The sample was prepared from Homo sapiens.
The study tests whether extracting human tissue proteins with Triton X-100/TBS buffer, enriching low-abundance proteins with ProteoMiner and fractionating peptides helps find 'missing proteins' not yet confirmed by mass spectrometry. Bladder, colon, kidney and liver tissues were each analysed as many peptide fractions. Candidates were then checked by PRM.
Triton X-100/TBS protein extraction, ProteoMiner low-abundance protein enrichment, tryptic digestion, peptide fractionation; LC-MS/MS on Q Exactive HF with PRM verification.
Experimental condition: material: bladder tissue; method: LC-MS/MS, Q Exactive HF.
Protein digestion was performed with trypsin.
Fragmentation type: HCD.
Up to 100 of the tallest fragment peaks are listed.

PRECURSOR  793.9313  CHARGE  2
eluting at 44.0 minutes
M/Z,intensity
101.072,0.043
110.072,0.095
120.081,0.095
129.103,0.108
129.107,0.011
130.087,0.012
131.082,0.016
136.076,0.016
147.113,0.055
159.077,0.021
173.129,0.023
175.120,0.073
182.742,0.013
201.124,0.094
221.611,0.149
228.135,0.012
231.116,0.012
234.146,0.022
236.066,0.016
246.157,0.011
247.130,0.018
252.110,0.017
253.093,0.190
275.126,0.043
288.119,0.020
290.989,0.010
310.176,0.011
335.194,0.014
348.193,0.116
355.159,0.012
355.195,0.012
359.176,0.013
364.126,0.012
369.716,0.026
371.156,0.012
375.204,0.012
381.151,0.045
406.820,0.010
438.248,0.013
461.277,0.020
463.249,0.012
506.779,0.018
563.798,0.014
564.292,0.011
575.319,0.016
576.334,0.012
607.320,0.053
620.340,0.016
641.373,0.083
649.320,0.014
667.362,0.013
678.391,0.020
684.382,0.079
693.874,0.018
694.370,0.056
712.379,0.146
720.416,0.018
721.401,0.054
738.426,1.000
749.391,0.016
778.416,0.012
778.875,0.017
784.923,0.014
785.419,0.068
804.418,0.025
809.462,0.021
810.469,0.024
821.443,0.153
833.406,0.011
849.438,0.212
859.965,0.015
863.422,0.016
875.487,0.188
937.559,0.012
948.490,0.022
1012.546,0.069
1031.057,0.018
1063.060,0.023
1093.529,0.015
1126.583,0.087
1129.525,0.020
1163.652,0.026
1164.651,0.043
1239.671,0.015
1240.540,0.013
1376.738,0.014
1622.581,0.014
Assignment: SLFINHHPPGQIAR
Chance of being right: 0.99
Modifications: none; Elemental formula: C72H111N23O18; Calculated monoisotopic mass: 1585.8477 Da; Share of listed intensity explained: 69%; Protein match: Cyclin-Y (CCNY, Q8ND76); Location: 83-96; Organism: Homo sapiens
Fragment ions: Q immonium at 101.07 | H immonium at 110.07 | F immonium at 120.08 | a2 at 173.13 | y1 at 175.12 | b2 at 201.12 | internal IN at 228.14 | y2 at 246.16 | internal HH-28 at 247.13 | internal NH at 252.11 | internal HH at 275.13 | b3 at 348.19 | y7^2 at 369.72 | internal FIN at 375.20 | y8^2 at 438.25 | b4 at 461.28 | y9^2 at 506.78 | y10^2 at 563.80 | b5 at 575.32 | y11^2 at 620.34 | y6 at 641.37 | a6 at 684.38 | y12^2 at 693.87 | b6-18 at 694.37 | b6 at 712.38 | y7-17 at 721.40 | y7 at 738.43 | precursor-18^2 at 784.92 | precursor-17^2 at 785.42 | a7 at 821.44 | b7 at 849.44 | y8 at 875.49 | y9 at 1012.55 | y10 at 1126.58 | y11 at 1239.67